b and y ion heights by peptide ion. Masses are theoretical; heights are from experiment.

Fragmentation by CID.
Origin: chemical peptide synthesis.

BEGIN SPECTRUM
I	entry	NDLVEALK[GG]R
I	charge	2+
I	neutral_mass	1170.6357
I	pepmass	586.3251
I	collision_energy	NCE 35
# M/Z  I %  Annotation
730.421  100  y5
343.161  63  b3
829.489  58  y6
601.378  37  y4
417.257  31  y2
530.341  29  y3
529.304  28  y8^2
442.230  27  b4
755.393  14  b7
230.077  12  b2
571.272  11  b5
997.531  11  b8
471.790  10  y7^2
642.309  8  b6
942.573  6  y7
175.119  4  y1
499.269  3  b8^2
415.248  2  y6^2
END SPECTRUM

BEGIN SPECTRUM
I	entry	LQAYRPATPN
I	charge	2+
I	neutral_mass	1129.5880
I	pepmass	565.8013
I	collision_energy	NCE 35
# M/Z  I %  Annotation
901.489  100  b8
889.453  96  y8
499.251  45  y5
230.114  40  y2
242.150  28  b2
818.416  27  y7
499.775  24  b9^2
509.259  20  y9^2
632.352  19  b5
800.441  14  b7
655.352  13  y6
313.187  11  b3
476.250  9  b4
451.248  8  b8^2
331.161  7  y3
445.230  6  y8^2
729.404  6  b6
316.679  2  b5^2
409.711  2  y7^2
998.542  1  b9
END SPECTRUM

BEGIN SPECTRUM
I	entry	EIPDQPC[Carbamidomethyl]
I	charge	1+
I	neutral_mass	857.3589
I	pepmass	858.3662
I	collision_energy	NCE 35
# M/Z  I %  Annotation
616.240  100  y5
583.272  31  b5
276.101  11  y2
404.160  3  y3
680.325  3  b6
END SPECTRUM

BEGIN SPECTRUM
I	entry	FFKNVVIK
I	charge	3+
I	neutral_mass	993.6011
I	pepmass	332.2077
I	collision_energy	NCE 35
# M/Z  I %  Annotation
260.197  100  y2
359.265  83  y3
424.274  78  y7^2
350.739  56  y6^2
424.755  51  b7^2
318.679  30  b5^2
368.213  30  b6^2
636.350  25  b5
147.113  23  y1
295.144  11  b2
537.282  11  b4
180.136  10  y3^2
229.670  9  y4^2
458.334  8  y4
423.239  6  b3
269.145  5  b4^2
286.692  4  y5^2
572.377  4  y5
212.123  1  b3^2
735.419  1  b6
END SPECTRUM

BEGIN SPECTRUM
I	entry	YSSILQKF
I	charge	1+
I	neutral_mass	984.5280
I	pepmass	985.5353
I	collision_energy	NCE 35
# M/Z  I %  Annotation
820.456  100  b7
692.361  68  b6
735.440  38  y6
535.324  30  y4
564.303  21  b5
422.240  14  y3
648.408  11  y5
451.219  9  b4
294.181  8  y2
338.135  3  b3
822.472  2  y7
END SPECTRUM

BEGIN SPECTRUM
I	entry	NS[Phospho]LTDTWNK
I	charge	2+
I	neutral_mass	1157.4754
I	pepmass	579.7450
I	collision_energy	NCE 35
# M/Z  I %  Annotation
764.357  100  y6
548.283  59  y4
663.310  54  y5
447.235  29  y3
522.724  24  y8^2
611.207  18  b5
877.441  18  y7
261.156  16  y2
395.133  14  b3
439.224  12  y7^2
496.180  12  b4
282.049  11  b2
898.334  9  b7
712.255  7  b6
1012.377  7  b8
332.158  3  y5^2
274.645  2  y4^2
382.682  2  y6^2
1044.440  1  y8
END SPECTRUM